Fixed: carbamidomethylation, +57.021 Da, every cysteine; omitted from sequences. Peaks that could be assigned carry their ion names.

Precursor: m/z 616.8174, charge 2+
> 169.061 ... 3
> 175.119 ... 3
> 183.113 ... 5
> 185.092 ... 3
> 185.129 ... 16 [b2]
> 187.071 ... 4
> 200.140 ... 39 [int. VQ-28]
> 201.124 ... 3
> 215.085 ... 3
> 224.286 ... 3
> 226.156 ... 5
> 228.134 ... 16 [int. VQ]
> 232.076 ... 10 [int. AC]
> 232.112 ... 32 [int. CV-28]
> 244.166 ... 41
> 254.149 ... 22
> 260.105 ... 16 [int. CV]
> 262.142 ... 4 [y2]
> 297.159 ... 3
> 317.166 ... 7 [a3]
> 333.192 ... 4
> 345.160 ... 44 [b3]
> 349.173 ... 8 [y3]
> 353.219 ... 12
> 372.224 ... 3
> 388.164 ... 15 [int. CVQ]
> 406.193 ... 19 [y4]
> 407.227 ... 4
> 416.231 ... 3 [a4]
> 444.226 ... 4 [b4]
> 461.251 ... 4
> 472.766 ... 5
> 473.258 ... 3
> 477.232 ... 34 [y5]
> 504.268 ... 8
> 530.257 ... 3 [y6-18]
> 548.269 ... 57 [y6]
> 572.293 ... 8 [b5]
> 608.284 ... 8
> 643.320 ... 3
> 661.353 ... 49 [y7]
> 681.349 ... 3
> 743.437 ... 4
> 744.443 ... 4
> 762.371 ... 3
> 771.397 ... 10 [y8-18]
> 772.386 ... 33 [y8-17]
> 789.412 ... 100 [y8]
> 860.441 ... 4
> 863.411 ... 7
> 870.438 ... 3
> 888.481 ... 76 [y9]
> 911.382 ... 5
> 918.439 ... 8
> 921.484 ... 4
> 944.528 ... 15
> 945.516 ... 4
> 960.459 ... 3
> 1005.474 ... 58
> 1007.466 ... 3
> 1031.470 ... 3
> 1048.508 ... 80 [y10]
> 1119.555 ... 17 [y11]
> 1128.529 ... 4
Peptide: LACVQIAAGSDK
Estimated probability: 99%
Not ruled out: none close
Molecular formula: C51H89N15O18S
Mass error: -2.3 ppm
Explained intensity: 71%
Bonds covered: 10 of 11
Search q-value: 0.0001
Protein match: CN hydrolase domain-containing protein (BJF96_g7146, A0A2J8BXV0)
Organism: Verticillium dahliae
Order not shown by the fragments: D11-K12

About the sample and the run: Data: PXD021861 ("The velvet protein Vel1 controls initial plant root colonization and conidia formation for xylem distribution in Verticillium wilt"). Taxon: Verticillium dahliae JR2. The sample: strain: JR2; material: mycelium; medium: potato dextrose medium; time: 72 h growth; extract: GFP-Trap affinity pull-down. The enzyme used for digestion was trypsin. These spectra were measured on Q Exactive HF. These are deconvoluted peaks, so an ion of higher charge, the precursor included, can appear at its 1+ m/z.